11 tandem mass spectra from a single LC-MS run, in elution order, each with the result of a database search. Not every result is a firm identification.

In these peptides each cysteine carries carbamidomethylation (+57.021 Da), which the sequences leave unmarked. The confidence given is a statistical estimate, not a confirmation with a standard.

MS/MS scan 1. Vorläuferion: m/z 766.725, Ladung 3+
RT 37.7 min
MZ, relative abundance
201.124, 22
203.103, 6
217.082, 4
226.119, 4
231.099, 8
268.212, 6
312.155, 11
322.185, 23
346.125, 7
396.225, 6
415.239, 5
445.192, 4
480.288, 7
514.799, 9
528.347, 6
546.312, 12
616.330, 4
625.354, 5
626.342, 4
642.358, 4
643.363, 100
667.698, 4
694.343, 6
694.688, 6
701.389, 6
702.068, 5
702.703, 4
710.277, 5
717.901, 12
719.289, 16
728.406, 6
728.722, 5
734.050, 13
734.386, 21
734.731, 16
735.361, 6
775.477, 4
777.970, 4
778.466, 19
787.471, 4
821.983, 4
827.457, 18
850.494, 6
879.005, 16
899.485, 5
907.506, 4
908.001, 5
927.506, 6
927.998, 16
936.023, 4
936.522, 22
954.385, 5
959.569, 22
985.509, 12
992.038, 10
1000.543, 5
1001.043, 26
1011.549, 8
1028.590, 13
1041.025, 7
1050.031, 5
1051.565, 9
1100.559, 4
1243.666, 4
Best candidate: VTENGGSPQGIK(+4.03)S(+79.97)PSK(+4.03)PPGPNR(+6.02) (90%)
Modifications: a SILAC label on K12, phosphorylation on S13, a SILAC label on K16 and a heavy SILAC label on R22 | Intensity explained: 54% | Observed mass: 2297.153 Da
What each peak is: 201.124 -> b2 | 203.103 -> int. TE-28 | 226.119 -> int. PQ | 231.099 -> int. TE | 312.155 -> b3-18 | 322.185 -> y6^2 | 396.225 -> int. PQGI | 480.288 -> y9^2 | 514.799 -> y10-98^2 | 528.347 -> int. PQGIK(+4.03) | 546.312 -> y5 | 626.342 -> y6-17 | 643.363 -> y6 | 775.477 -> y7 | 778.466 -> y15-98^2 | 821.983 -> y16-98^2 | 827.457 -> y15^2 | 850.494 -> y17-98^2 | 879.005 -> y18-98^2 | 899.485 -> y17^2 | 927.998 -> y18^2 | 936.023 -> y19-98^2 | 959.569 -> y9 | 1000.543 -> y20-98^2 | 1028.590 -> y10-98 | 1041.025 -> y20-17^2

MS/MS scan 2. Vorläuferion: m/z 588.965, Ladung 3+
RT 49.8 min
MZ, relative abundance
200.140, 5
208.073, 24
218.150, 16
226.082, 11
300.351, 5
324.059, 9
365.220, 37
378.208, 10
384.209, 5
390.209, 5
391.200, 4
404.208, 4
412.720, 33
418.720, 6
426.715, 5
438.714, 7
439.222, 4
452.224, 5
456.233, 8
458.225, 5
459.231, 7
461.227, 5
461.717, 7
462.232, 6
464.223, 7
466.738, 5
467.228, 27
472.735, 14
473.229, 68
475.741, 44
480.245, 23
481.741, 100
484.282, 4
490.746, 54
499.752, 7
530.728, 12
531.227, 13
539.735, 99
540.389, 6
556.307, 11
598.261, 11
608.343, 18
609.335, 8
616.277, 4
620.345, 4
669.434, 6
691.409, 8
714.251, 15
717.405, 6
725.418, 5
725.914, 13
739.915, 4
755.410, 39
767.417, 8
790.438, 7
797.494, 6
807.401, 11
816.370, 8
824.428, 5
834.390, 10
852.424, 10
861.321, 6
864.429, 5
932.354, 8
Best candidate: SES(+79.97)FR(+6.02)FQQENLK(+4.03)R(+6.02) (95%)
Modifications: phosphorylation on S3, a heavy SILAC label on R5, a SILAC label on K12 and a heavy SILAC label on R13 | Intensity explained: 17% | Observed mass: 1763.873 Da
What each peak is: 499.752 -> b8-98^2 | 539.735 -> b8-18^2 | 540.389 -> y4 | 556.307 -> parent-98^3 | 669.434 -> y5 | 691.409 -> y10^2 | 725.914 -> y11-98^2 | 790.438 -> y12-98^2 | 797.494 -> y6

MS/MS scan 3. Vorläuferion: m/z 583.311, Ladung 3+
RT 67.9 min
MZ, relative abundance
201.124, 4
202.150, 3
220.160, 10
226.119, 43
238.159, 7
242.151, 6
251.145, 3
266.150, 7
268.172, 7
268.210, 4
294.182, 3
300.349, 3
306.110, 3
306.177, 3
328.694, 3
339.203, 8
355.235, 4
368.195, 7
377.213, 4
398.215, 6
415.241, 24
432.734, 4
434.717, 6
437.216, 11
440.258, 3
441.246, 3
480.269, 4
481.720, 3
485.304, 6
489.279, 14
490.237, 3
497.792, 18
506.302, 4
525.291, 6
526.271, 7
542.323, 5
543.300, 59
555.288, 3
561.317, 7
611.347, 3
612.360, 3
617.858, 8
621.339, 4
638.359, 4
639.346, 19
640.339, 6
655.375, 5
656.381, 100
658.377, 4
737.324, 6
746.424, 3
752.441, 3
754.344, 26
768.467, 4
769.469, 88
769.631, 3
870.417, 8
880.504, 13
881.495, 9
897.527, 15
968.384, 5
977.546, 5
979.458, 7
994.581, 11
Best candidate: SK(+4.03)S(+79.97)PVGNPQLIQFSR(+6.02) (95%)
Modifications: a SILAC label on K2, phosphorylation on S3 and a heavy SILAC label on R15 | Intensity explained: 77% | Observed mass: 1746.911 Da
What each peak is: 202.150 -> b2-18 | 220.160 -> b2 | 226.119 -> int. PQ | 242.151 -> int. QL | 251.145 -> y2-17 | 268.172 -> y2 | 328.694 -> y5^2 | 339.203 -> int. PQL | 355.235 -> int. QLI | 368.195 -> int. PVGN | 377.213 -> b8-98^2 | 398.215 -> y3-17 | 415.241 -> y3 | 440.258 -> y7-18^2 | 441.246 -> b9-98^2 | 481.720 -> b9-17^2 | 485.304 -> b5-98 | 489.279 -> y8-17^2 | 490.237 -> b9^2 | 497.792 -> y8^2 | 525.291 -> y4-18 | 526.271 -> y4-17 | 542.323 -> b6-98 | 543.300 -> y4 | 656.381 -> y5 | 737.324 -> b7-17 | 752.441 -> y6-17 | 754.344 -> b7 | 769.469 -> y6 | 880.504 -> y7-17 | 897.527 -> y7 | 977.546 -> y8-17 | 979.458 -> b9 | 994.581 -> y8

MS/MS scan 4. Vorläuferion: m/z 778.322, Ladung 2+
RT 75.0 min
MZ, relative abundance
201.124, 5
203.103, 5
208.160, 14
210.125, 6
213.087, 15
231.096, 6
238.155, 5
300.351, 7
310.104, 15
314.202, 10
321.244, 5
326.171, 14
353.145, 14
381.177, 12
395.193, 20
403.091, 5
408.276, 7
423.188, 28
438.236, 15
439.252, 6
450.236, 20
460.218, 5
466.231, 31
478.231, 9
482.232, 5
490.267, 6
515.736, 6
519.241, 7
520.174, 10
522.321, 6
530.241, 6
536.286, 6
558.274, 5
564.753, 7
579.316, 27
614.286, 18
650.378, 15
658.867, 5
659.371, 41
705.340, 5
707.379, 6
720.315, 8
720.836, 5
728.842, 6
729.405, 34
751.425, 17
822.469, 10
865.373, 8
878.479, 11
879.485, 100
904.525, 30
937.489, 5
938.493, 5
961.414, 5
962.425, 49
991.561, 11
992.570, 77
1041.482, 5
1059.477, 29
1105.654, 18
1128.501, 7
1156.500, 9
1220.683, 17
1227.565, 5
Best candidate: ETVS(+79.97)PPCFDEYK(+4.03) (99%)
Modifications: phosphorylation on S4 and a SILAC label on K12 | Intensity explained: 19% | Observed mass: 1554.629 Da
What each peak is: 203.103 -> a2 | 213.087 -> b2-18 | 231.096 -> b2 | 314.202 -> y2 | 530.241 -> y8^2 | 558.274 -> y4 | 564.753 -> y9-98^2 | 614.286 -> y10-98^2 | 705.340 -> y5 | 865.373 -> y6 | 962.425 -> y7 | 1059.477 -> y8 | 1128.501 -> y9-98 | 1227.565 -> y10-98

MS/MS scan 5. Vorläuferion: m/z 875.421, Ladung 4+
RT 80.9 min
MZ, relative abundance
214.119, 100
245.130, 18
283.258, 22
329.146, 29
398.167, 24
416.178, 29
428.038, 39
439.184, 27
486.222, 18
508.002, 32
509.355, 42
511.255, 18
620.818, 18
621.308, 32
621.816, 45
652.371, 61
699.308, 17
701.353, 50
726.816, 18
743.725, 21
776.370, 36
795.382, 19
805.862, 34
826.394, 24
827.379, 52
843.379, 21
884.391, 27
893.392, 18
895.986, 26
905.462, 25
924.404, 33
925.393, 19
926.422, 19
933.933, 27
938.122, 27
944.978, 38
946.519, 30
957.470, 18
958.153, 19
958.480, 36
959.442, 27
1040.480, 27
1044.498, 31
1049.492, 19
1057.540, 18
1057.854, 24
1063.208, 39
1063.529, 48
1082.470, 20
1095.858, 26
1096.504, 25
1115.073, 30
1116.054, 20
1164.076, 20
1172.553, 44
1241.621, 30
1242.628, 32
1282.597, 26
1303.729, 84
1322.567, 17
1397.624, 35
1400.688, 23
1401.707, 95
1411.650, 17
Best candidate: NVDSLSAPHNHPPEDPFGSVPFISHSGS(+79.97)PEK(+4.03)K(+4.03) (75%); alternatively NVDSLSAPHNHPPEDPFGSVPFISHS(+79.97)GSPEK(+4.03)K(+4.03) (10%)
The site of the modification is ambiguous.
Observed mass: 3497.655 Da
What each peak is, assuming the first: 214.119 -> b2 | 245.130 -> y6^3 | 283.258 -> y2 | 329.146 -> b3 | 398.167 -> b4-18 | 416.178 -> b4 | 439.184 -> int. PPED | 486.222 -> int. PHNH | 509.355 -> y4 | 511.255 -> b5-18 | 652.371 -> y12-98^2 | 701.353 -> y12^2 | 776.370 -> y21^3 | 805.862 -> b15^2 | 895.986 -> y17-98^2 | 938.122 -> y25^3 | 944.978 -> y17^2 | 946.519 -> y9-98 | 957.470 -> y8 | 1040.480 -> b20-18^2 | 1044.498 -> y9 | 1049.492 -> b20^2 | 1095.858 -> y30^3 | 1115.073 -> y21-98^2 | 1164.076 -> y21^2 | 1172.553 -> b11 | 1303.729 -> y12-98 | 1401.707 -> y12

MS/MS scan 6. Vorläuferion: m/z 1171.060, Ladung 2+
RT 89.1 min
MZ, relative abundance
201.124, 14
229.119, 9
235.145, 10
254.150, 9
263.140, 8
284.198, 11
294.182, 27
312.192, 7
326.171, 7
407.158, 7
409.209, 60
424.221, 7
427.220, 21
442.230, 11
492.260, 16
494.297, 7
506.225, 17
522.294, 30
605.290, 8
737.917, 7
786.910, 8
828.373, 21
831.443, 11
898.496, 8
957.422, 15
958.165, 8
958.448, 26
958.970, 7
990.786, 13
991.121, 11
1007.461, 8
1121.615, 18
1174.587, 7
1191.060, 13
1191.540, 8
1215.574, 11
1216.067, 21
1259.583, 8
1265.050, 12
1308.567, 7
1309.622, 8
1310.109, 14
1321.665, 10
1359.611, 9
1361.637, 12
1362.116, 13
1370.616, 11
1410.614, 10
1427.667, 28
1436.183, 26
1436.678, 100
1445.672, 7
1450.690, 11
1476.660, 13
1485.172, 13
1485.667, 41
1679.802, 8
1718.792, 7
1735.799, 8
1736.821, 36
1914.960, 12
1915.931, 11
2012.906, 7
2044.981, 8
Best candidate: VYDQVGTQEFEDVSYESTLK(+4.03) (90%)
Modifications: a SILAC label on K20 | Intensity explained: 14% | Observed mass: 2340.105 Da
What each peak is: 235.145 -> a2 | 263.140 -> b2 | 506.225 -> b4 | 605.290 -> b5 | 831.443 -> y7 | 1174.587 -> y10 | 1321.665 -> y11 | 1450.690 -> y12 | 1679.802 -> y14 | 1718.792 -> y15-18 | 1736.821 -> y15

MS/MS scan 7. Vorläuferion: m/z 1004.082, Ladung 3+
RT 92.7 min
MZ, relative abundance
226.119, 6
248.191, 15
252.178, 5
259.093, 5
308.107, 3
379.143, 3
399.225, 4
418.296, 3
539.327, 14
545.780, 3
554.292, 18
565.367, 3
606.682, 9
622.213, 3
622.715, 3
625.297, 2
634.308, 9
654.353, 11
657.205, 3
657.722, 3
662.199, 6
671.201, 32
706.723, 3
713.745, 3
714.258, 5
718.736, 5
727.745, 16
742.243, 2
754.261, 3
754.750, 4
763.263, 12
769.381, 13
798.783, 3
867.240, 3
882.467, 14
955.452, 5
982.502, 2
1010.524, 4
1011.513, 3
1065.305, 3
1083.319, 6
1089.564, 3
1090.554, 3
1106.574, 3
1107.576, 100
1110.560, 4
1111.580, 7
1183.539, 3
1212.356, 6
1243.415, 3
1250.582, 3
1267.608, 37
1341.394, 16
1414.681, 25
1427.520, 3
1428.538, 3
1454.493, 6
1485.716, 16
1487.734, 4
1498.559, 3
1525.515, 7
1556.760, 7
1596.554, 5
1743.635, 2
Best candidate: AM(+15.99)DNHS(+79.97)DSEEELAAFCPQLDDSTVAR(+6.02) (95%)
Modifications: oxidation on M2, phosphorylation on S6 and a heavy SILAC label on R26 | Intensity explained: 85% | Observed mass: 3009.224 Da
What each peak is: 226.119 -> int. PQ | 252.178 -> y2 | 259.093 -> int. EE | 308.107 -> int. FC | 379.143 -> int. AFC | 539.327 -> y5 | 545.780 -> y10-17^2 | 554.292 -> y10^2 | 606.682 -> b10^2 | 622.213 -> b11-98^2 | 622.715 -> b11-98^2 M+1 | 625.297 -> y11-18^2 | 634.308 -> y11^2 | 654.353 -> y6 | 662.199 -> b11-18^2 | 671.201 -> b11^2 | 718.736 -> b12-18^2 | 727.745 -> b12^2 | 754.261 -> b13-18^2 | 754.750 -> b13-17^2 | 763.263 -> b13^2 | 769.381 -> y7 | 798.783 -> b14^2 | 867.240 -> b7 | 882.467 -> y8 | 955.452 -> y17-18^2 | 1010.524 -> y9 | 1065.305 -> b9-18 | 1083.319 -> b9 | 1089.564 -> y10-18 | 1090.554 -> y10-17 | 1107.576 -> y10 | 1212.356 -> b10 | 1243.415 -> b11-98 | 1250.582 -> y11-17 | 1267.608 -> y11 | 1341.394 -> b11 | 1414.681 -> y12 | 1454.493 -> b12 | 1485.716 -> y13 | 1525.515 -> b13 | 1556.760 -> y14 | 1596.554 -> b14 | 1743.635 -> b15

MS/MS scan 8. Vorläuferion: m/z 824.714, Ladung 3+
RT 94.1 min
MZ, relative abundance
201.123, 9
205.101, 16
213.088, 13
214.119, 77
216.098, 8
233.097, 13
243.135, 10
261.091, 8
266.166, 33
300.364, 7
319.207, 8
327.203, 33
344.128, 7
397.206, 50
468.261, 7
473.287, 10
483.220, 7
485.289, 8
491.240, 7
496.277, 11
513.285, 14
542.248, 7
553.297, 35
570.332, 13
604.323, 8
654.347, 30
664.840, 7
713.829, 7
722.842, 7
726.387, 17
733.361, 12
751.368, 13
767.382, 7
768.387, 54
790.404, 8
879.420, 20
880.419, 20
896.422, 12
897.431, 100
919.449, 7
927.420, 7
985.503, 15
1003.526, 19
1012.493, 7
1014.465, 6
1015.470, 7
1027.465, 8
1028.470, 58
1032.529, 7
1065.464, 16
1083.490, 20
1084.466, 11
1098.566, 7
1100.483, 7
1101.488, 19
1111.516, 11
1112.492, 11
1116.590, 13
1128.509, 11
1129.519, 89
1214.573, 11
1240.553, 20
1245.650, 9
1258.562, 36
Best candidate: VNLWK(+4.03)S(+79.97)DSSLETMENTGVMDK(+4.03) (90%); alternatively VNLWK(+4.03)SDS(+79.97)SLETMENTGVMDK(+4.03) (10%)
The site of the modification is ambiguous.
Modifications: a SILAC label on K5, phosphorylation on S6 and a SILAC label on K21 | Intensity explained: 81% | Observed mass: 2471.120 Da
What each peak is, assuming the first: 201.123 -> int. SL | 205.101 -> int. TM-28 | 214.119 -> b2 | 216.098 -> int. NT | 233.097 -> int. TM | 243.135 -> int. LE | 261.091 -> int. ME | 266.166 -> y2 | 319.207 -> int. WK(+4.03) | 327.203 -> b3 | 397.206 -> y3 | 485.289 -> a4 | 496.277 -> y4 | 513.285 -> b4 | 542.248 -> b9-18^2 | 553.297 -> y5 | 654.347 -> y6 | 713.829 -> b12-18^2 | 722.842 -> b12^2 | 751.368 -> y7-17 | 768.387 -> y7 | 879.420 -> y8-18 | 880.419 -> y8-18 M+1 | 897.431 -> y8 | 927.420 -> b7 | 1003.526 -> b9-98 | 1014.465 -> b8 | 1015.470 -> b8 M+1 | 1028.470 -> y9 | 1083.490 -> b9-18 | 1084.466 -> b9-17 | 1101.488 -> b9 | 1111.516 -> y10-18 | 1112.492 -> y10-17 | 1116.590 -> b10-98 | 1129.519 -> y10 | 1214.573 -> b10 | 1240.553 -> y11-18 | 1245.650 -> b11-98 | 1258.562 -> y11

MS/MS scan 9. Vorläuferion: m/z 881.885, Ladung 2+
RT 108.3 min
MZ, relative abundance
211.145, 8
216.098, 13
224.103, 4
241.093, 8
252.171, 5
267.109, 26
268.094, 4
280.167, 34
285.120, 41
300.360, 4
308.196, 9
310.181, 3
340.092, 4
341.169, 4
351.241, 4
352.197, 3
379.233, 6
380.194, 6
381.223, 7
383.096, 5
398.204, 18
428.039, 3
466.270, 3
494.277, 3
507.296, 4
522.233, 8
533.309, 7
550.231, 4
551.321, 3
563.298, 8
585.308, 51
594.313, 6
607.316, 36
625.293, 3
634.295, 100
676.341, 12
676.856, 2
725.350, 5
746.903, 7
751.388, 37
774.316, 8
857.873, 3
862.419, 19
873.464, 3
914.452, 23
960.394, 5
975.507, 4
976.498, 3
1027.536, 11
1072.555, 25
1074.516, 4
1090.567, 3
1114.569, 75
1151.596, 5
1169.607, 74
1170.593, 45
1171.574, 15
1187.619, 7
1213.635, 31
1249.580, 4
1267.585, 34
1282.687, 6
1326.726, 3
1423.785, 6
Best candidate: NTS(+79.97)LPPLWS(+79.97)PEAER(+6.02) (98%)
Modifications: phosphorylation on S3, phosphorylation on S9 and a heavy SILAC label on R14 | Intensity explained: 53% | Observed mass: 1761.755 Da
What each peak is: 211.145 -> int. LP | 216.098 -> b2 | 285.120 -> b3-98 | 308.196 -> int. LPP | 310.181 -> y2 | 381.223 -> y3 | 383.096 -> b3 | 398.204 -> b4-98 | 494.277 -> int. PPLW | 585.308 -> y10-98^2 | 607.316 -> y5 | 625.293 -> y10-18^2 | 634.295 -> y10^2 | 676.341 -> y6-98 | 725.350 -> y12-98^2 | 774.316 -> y6 | 862.419 -> y7-98 | 960.394 -> y7 | 975.507 -> y8-98 | 1072.555 -> y9-98 | 1169.607 -> y10-98 | 1249.580 -> y10-18 | 1267.585 -> y10 | 1282.687 -> y11-98

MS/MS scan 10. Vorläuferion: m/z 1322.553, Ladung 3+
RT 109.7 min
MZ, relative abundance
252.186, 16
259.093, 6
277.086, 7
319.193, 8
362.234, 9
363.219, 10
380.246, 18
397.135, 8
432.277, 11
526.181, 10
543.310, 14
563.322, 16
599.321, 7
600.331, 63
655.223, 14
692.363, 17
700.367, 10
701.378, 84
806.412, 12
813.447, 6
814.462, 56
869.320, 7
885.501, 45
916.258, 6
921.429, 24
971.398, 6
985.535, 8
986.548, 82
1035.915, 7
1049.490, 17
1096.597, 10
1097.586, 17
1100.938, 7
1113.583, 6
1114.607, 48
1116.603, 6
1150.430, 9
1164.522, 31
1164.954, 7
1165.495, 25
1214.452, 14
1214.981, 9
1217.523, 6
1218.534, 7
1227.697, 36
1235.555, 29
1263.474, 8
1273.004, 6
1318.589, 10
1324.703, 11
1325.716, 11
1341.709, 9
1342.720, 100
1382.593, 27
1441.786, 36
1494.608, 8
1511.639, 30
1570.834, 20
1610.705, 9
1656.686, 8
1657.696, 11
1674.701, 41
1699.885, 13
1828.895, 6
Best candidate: K(+4.03)GELMENDQDAM(+15.99)EYS(+79.97)S(+79.97)EEEEVDLQTALTGYQTK(+4.03) (85%); alternatively K(+4.03)GELMENDQDAM(+15.99)EY(+79.97)SS(+79.97)EEEEVDLQTALTGYQTK(+4.03) (5%); alternatively K(+4.03)GELMENDQDAM(+15.99)EY(+79.97)S(+79.97)SEEEEVDLQTALTGYQTK(+4.03) (5%)
The site of the modification is ambiguous.
Modifications: a SILAC label on K1, oxidation on M12, phosphorylation on S15, phosphorylation on S16 and a SILAC label on K33 | Intensity explained: 84% | Observed mass: 3964.637 Da
What each peak is, assuming the first: 252.186 -> y2 | 259.093 -> int. EE | 277.086 -> int. M(+15.99)E | 319.193 -> b3 | 362.234 -> y3-18 | 363.219 -> y3-17 | 380.246 -> y3 | 432.277 -> b4 | 543.310 -> y4 | 563.322 -> b5 | 600.331 -> y5 | 692.363 -> b6 | 701.378 -> y6 | 806.412 -> b7 | 814.462 -> y7 | 885.501 -> y8 | 921.429 -> b8 | 986.548 -> y9 | 1049.490 -> b9 | 1096.597 -> y10-18 | 1097.586 -> y10-17 | 1114.607 -> y10 | 1164.522 -> b10 | 1218.534 -> b11-17 | 1227.697 -> y11 | 1235.555 -> b11 | 1263.474 -> b21-98^2 | 1318.589 -> b12-64 | 1324.703 -> y12-18 | 1325.716 -> y12-18 M+1 | 1342.720 -> y12 | 1382.593 -> b12 | 1441.786 -> y13 | 1494.608 -> b13-17 | 1511.639 -> b13 | 1570.834 -> y14 | 1610.705 -> b14-64 | 1656.686 -> b14-18 | 1657.696 -> b14-18 M+1 | 1674.701 -> b14 | 1699.885 -> y15

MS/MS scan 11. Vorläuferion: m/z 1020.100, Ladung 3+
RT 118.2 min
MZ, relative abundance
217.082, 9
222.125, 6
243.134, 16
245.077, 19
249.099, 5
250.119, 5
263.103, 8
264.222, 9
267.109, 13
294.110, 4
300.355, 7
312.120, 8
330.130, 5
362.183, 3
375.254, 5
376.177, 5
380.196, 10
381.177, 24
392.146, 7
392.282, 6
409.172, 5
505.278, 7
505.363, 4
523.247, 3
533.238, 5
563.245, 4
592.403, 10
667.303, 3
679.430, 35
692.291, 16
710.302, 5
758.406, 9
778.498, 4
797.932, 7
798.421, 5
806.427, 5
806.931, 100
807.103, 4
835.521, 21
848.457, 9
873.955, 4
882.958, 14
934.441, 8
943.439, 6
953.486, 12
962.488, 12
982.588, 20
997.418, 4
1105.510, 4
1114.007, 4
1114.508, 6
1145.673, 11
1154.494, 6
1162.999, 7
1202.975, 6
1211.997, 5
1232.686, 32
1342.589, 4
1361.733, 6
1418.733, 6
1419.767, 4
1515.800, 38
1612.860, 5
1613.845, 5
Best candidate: EHISAENM(+15.99)S(+79.97)LETLR(+6.02)NSS(+79.97)PEDLFDEI (25%); alternatively EHISAENM(+15.99)SLETLR(+6.02)NS(+79.97)S(+79.97)PEDLFDEI (20%); alternatively EHIS(+79.97)AENM(+15.99)SLETLR(+6.02)NSS(+79.97)PEDLFDEI (15%); alternatively EHISAENM(+15.99)SLET(+79.97)LR(+6.02)NSS(+79.97)PEDLFDEI (10%)
The site of the modification is ambiguous.
Observed mass: 3057.278 Da
What each peak is, assuming the first: 243.134 -> y2-18 | 249.099 -> b2-18 | 267.109 -> b2 | 362.183 -> b3-18 | 376.177 -> y3 | 380.196 -> b3 | 523.247 -> y4 | 667.303 -> b6 | 997.418 -> b9-98 | 1105.510 -> b19-98^2 | 1154.494 -> b19^2 | 1162.999 -> b20-98^2 | 1202.975 -> b20-18^2 | 1211.997 -> b20^2

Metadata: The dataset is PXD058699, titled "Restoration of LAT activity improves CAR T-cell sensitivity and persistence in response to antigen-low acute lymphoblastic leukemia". The specimen is from Homo sapiens. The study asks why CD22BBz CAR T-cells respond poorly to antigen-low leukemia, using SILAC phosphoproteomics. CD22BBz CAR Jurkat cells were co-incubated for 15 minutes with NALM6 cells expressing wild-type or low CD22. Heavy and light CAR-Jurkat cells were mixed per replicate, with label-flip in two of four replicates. Experimental condition: strain: Jurkat (CD22BBz CAR clone) co-incubated with NALM6; material: cells; time: 15 min co-incubation; extract: phosphopeptides (TiO2 and Fe-NTA enrichment); fraction: high pH fraction 11. The digestion used trypsin. Spectra were acquired by HCD fragmentation; the instrument was Q Exactive HF-X.